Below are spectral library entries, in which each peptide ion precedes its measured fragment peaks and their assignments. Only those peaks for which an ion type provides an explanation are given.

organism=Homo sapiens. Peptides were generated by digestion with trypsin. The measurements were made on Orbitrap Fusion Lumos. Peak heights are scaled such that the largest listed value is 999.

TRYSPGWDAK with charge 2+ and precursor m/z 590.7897
129.102 215 y_1-H2O
130.086 127 y_1-NH3
136.075 49 imm(Y)
147.113 246 y_1
159.092 77 imm(W)
200.139 80 y_2-H2O
218.150 518 y_2
241.130 69 b_2-NH3
251.102 300 int YS
258.155 40 b_2
333.177 102 y_3
456.188 75 int PGWD
482.220 45 b_8^2+
508.252 137 b_4
581.784 57 prec-H2O^2+
582.287 64 prec-H2O^2+ isotope
662.325 154 b_6
673.331 104 y_6
760.360 36 y_7
820.407 99 a_7
848.403 127 b_7
923.426 57 y_8
963.430 999 b_8
1034.467 229 b_9
Posterior probability: 99%

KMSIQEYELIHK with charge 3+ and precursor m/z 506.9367
129.102 648 y_1-H2O
130.086 411 y_1-NH3
136.075 999 imm(Y)
147.112 927 y_1
266.161 275 y_2-H2O
284.172 568 y_2
510.340 274 y_4
588.313 249 b_5
639.384 423 y_5
717.360 282 b_6
Posterior probability: 99%